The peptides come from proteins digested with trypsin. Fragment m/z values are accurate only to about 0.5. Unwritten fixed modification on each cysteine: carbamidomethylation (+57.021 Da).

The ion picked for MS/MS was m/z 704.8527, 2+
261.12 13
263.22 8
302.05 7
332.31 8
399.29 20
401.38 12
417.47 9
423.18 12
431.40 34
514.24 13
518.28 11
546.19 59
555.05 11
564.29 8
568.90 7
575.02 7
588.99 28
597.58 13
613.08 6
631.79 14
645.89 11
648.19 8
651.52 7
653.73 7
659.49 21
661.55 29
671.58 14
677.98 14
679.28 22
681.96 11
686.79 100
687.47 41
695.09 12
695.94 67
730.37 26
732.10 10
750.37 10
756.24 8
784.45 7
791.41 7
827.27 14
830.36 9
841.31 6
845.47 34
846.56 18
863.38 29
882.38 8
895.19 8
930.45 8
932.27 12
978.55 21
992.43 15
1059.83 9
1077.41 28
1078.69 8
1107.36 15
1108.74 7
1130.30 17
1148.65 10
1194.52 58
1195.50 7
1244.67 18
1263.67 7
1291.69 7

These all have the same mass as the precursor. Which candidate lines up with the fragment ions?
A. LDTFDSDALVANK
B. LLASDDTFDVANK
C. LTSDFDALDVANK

Which one? C, LTSDFDALDVANK.

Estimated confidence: 99%
Annotation: 261.12 (y2), 302.05 (b3), 332.31 (y3), 399.29 (b4-18), 423.18 (y8^2), 431.40 (y4), 546.19 (y5), 564.29 (b5), 648.19 (y12^2), 659.49 (y6), 679.28 (b6), 695.94 (p-18^2), 730.37 (y7), 750.37 (b7), 845.47 (y8), 846.56 (y8 iso1), 863.38 (b8), 978.55 (b9), 992.43 (y9), 1077.41 (b10), 1107.36 (y10), 1148.65 (b11), 1194.52 (y11), 1195.50 (y11 iso1), 1244.67 (b12-18)